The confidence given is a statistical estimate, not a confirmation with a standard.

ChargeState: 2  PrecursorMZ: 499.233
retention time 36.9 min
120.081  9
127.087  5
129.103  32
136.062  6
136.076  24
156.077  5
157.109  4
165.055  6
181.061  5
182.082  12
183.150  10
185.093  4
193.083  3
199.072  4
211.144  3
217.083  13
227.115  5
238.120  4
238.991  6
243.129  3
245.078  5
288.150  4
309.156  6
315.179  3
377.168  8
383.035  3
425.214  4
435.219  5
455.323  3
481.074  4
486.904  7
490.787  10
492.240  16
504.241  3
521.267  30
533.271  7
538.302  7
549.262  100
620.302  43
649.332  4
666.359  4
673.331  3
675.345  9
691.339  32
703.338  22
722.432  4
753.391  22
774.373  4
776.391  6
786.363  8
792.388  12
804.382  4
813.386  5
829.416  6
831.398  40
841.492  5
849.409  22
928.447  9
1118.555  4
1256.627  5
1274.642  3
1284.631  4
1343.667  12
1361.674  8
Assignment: DESQLRSY [confident]
Formula: C41H64N12O17; Share of listed intensity explained: 14%; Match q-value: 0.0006; Protein: Hypoxia-inducible factor 1-alpha inhibitor (HIF1AN, Q9NWT6); Protein positions: 28-35; Measured neutral mass: 996.451 Da; Order taken from the database: D1-E2, R6-S7
Fragment assignments: 136.076 imm Y; 182.082 y1; 217.083 a2; 245.078 b2; 425.214 y3; 538.302 y4; 649.332 y5-NH3; 666.359 y5; 753.391 y6

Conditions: Sample organism: Homo sapiens. The sample: material: lung tumor tissue; clinical group: non-small cell lung carcinoma; extract: MHC class I immunoprecipitation (W6/32), eluted peptides. Enzyme field: none; sample not digested. MS instrument: orbitrap.